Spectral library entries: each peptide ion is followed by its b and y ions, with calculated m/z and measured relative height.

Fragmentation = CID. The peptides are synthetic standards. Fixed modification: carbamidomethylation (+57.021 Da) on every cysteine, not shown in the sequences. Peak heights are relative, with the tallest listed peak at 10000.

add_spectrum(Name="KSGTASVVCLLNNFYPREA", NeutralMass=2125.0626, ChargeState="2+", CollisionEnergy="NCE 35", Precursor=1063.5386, mass=[1396.668, 1010.469, 472.251, 1495.736, 1019.015, 827.917, 1123.553, 1654.826, 635.315, 896.426, 1236.637, 782.383, 1116.608, 730.409, 1681.837, 1491.762, 954.493, 999.491, 1003.524, 1594.805, 631.341, 1230.651, 890.440, 1344.694, 1752.874, 927.464, 1910.943, 1997.975, 375.199, 445.241, 532.273, 618.822, 746.385, 841.422, 955.975, 615.829, 672.851, 748.372, 562.280, 698.838, 797.906, 876.443, 1751.879, 1853.921, 374.203, 502.266], int=[10000, 9883, 7739, 7739, 6309, 5596, 5117, 4880, 4048, 3809, 3215, 2739, 2620, 2500, 2380, 2262, 2142, 1786, 1786, 1786, 1428, 1310, 1190, 1071, 1071, 833, 595, 595, 476, 476, 476, 476, 476, 476, 476, 357, 357, 357, 238, 238, 238, 238, 238, 238, 119, 119], ann=["y11", "y8", "y4", "y12", "b18²⁺", "b15²⁺", "y9", "b15", "y5", "y7", "y10", "y6", "b11", "b8", "y14", "b14", "b17²⁺", "y18²⁺", "b10", "y13", "b7", "b12", "b9", "b13", "y15", "y16²⁺", "y17", "y18", "y3", "b5", "b6", "y10²⁺", "b14²⁺", "y14²⁺", "y17²⁺", "b12²⁺", "b13²⁺", "y12²⁺", "y9²⁺", "y11²⁺", "y13²⁺", "b16²⁺", "b16", "y16", "b4", "b10²⁺"])

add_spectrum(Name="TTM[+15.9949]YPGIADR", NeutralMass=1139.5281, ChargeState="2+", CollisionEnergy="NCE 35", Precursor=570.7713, mass=[628.341, 469.724, 791.405, 513.201, 938.440, 361.183, 350.138, 520.247, 531.289, 780.360, 175.119, 203.103, 290.146, 610.254, 396.206, 474.267, 851.397, 966.424, 314.674], int=[10000, 5698, 4099, 2400, 2400, 1400, 1100, 900, 700, 700, 400, 400, 300, 300, 200, 200, 200, 200, 100], ann=["y6", "y8²⁺", "y7", "b4", "y8", "y3", "b3", "y9²⁺", "y5", "b7", "y1", "b2", "y2", "b5", "y7²⁺", "y4", "b8", "b9", "y6²⁺"])

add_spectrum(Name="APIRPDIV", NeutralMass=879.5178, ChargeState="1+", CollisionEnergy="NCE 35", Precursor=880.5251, mass=[650.362, 763.446, 438.282, 599.351, 712.435, 282.181, 535.335, 809.488], int=[10000, 2600, 1400, 200, 200, 100, 100, 100], ann=["b6", "b7", "b4", "y5", "y6", "b3", "b5", "y7"])

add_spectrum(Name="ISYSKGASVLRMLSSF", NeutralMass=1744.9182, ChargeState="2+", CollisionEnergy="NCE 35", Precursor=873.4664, mass=[1167.619, 790.927, 703.895, 1039.560, 773.408, 747.411, 816.924, 853.460, 740.376, 1110.598, 647.353, 691.877, 952.528, 451.219, 648.361, 1162.658, 1295.714, 707.372, 581.833, 1293.698, 579.314, 584.275, 636.335, 1006.557, 1382.746, 893.473, 1406.782, 364.187, 794.404, 447.240, 1545.809], int=[10000, 8501, 3799, 3501, 3401, 2800, 2300, 2300, 2100, 1899, 1500, 1500, 1400, 1300, 1300, 1200, 1200, 1100, 1000, 800, 600, 600, 600, 600, 600, 500, 500, 400, 400, 200, 100], ann=["y11", "b15²⁺", "b13²⁺", "y9", "y14²⁺", "b14²⁺", "y15²⁺", "y7", "y6", "y10", "b12²⁺", "y13²⁺", "y8", "b4", "y12²⁺", "b11", "y12", "b7", "b11²⁺", "b12", "b5", "y5", "b6", "b10", "y13", "b9", "b13", "b3", "b8", "b9²⁺", "y14"])

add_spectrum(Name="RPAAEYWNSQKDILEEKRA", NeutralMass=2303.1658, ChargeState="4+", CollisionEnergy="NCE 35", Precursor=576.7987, mass=[723.842, 716.695, 715.884, 688.341, 780.384, 632.336, 525.278, 429.756, 658.862, 503.294, 374.251, 539.618, 745.420, 808.923, 437.714, 477.591, 836.926, 874.421, 551.317, 615.346, 901.447, 373.214, 494.735, 684.345, 439.577, 687.013, 487.269, 396.235, 858.504, 973.531, 187.629, 538.251, 890.455, 988.464, 246.156, 252.150, 254.161, 666.328, 482.897, 558.286, 990.495, 1203.554, 316.672, 325.198, 344.674, 367.880, 520.592, 636.987, 739.047, 954.976, 965.968, 1075.496, 444.555, 602.281, 1101.626], int=[10000, 9199, 6602, 6499, 5298, 4800, 3401, 3101, 2500, 2400, 1801, 1801, 1801, 1600, 1300, 1300, 1300, 1300, 1100, 1100, 1100, 1000, 1000, 900, 800, 800, 700, 600, 600, 600, 500, 500, 500, 500, 400, 400, 400, 400, 300, 300, 300, 300, 200, 200, 200, 200, 200, 200, 200, 200, 200, 200, 100, 100, 100], ann=["b12²⁺", "y18³⁺", "y12²⁺", "b6", "b13²⁺", "y5", "b5", "y7²⁺", "y11²⁺", "y4", "y3", "y13³⁺", "y6", "y13²⁺", "b7²⁺", "y12³⁺", "b14²⁺", "b7", "y9²⁺", "y10²⁺", "b15²⁺", "y6²⁺", "b8²⁺", "y17³⁺", "y11³⁺", "b17³⁺", "y8²⁺", "b4", "y7", "y8", "y3²⁺", "b9²⁺", "y14²⁺", "b8", "y2", "y4²⁺", "b2", "b11²⁺", "b12³⁺", "b14³⁺", "y16²⁺", "b10", "y5²⁺", "b3", "b6²⁺", "y9³⁺", "b13³⁺", "y15³⁺", "b18³⁺", "y15²⁺", "b16²⁺", "b9", "b11³⁺", "b10²⁺", "y9"])

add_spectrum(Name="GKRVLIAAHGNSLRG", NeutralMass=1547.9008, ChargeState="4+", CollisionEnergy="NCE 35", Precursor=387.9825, mass=[441.293, 498.273, 373.224, 455.269, 316.203, 603.321, 370.694, 334.234, 473.801, 432.257, 277.692, 554.377, 369.753, 406.212, 405.271, 546.299, 335.210, 604.349, 332.518, 345.224, 232.140, 342.225, 185.464, 491.964, 402.235, 502.312, 171.616, 221.150, 302.164, 559.333, 173.116, 186.124, 247.465, 667.461, 740.380, 809.536, 273.653, 294.823, 403.235, 811.417], int=[10000, 7402, 5000, 4700, 4299, 3899, 3799, 3101, 2900, 2800, 2400, 2300, 2100, 2100, 1899, 1700, 1600, 1200, 900, 800, 600, 600, 500, 500, 400, 400, 300, 300, 300, 300, 200, 200, 200, 200, 200, 200, 100, 100, 100, 100], ann=["b4", "y10²⁺", "b11³⁺", "y13³⁺", "b9³⁺", "y6", "y7²⁺", "b6²⁺", "b9²⁺", "y4", "b5²⁺", "b5", "b7²⁺", "y8²⁺", "b8²⁺", "y5", "b10³⁺", "y12²⁺", "y10³⁺", "y3", "y2", "b3", "b5³⁺", "b14³⁺", "b12³⁺", "b10²⁺", "b3²⁺", "b4²⁺", "y6²⁺", "b11²⁺", "y3²⁺", "b2", "y7³⁺", "b6", "y7", "b8", "y5²⁺", "y9³⁺", "y12³⁺", "y8"])

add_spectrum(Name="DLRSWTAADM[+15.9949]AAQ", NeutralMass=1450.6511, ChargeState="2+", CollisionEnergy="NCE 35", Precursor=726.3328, mass=[1305.589, 653.298, 901.453, 658.331, 830.416, 617.780, 759.378, 551.213, 693.287, 1234.552, 794.335, 622.250, 1016.480, 1163.515, 385.219, 1067.446, 612.277, 582.261, 436.186, 218.114, 289.151, 980.414, 472.251, 668.819, 1223.547], int=[10000, 9702, 8198, 4199, 4199, 4099, 3899, 3701, 3401, 3401, 3201, 3101, 2200, 1899, 1500, 1400, 1100, 800, 700, 500, 500, 500, 400, 400, 100], ann=["b12", "b12²⁺", "b8", "b5", "b7", "b11²⁺", "b6", "y5", "y7", "b11", "y8", "y6", "b9", "b10", "b3", "y10", "y11²⁺", "b10²⁺", "y4", "y2", "y3", "y9", "b4", "y12²⁺", "y11"])